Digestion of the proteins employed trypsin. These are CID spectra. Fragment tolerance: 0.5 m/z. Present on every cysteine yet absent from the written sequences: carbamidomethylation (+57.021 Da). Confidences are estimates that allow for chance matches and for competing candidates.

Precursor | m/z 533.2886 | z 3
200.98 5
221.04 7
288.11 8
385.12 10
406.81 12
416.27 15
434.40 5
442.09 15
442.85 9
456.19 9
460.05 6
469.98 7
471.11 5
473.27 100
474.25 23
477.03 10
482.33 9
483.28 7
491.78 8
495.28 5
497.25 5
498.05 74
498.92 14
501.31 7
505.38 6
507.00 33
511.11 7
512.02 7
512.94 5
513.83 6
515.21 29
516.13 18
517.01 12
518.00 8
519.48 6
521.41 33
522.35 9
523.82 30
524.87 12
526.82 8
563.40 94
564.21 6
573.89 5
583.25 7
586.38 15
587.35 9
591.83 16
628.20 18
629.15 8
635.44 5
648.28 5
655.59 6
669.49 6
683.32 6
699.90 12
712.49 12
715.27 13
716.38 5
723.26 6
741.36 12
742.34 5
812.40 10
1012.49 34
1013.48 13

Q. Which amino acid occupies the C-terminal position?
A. Arginine, symbol R.

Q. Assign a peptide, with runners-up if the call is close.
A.
1. AQEEAVLAAELGQLR: confident, 99%

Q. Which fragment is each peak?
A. y2 = 288.11; b8++ = 406.81; y3 = 416.27; b9++ = 442.09; y4-NH3 = 456.19; y4 = 473.27; y4 M+1 = 474.25; b10-H2O++ = 498.05; b10++ = 507.00; b5-H2O = 511.11; b11++ = 563.40; y5 = 586.38; b12++ = 591.83; b6 = 628.20; b6 M+1 = 629.15; y12++ = 635.44; y13++ = 699.90; b14++ = 712.49; y6 = 715.27; y6 M+1 = 716.38; b7 = 741.36; b7 M+1 = 742.34; b8 = 812.40; b10 = 1012.49; b10 M+1 = 1013.48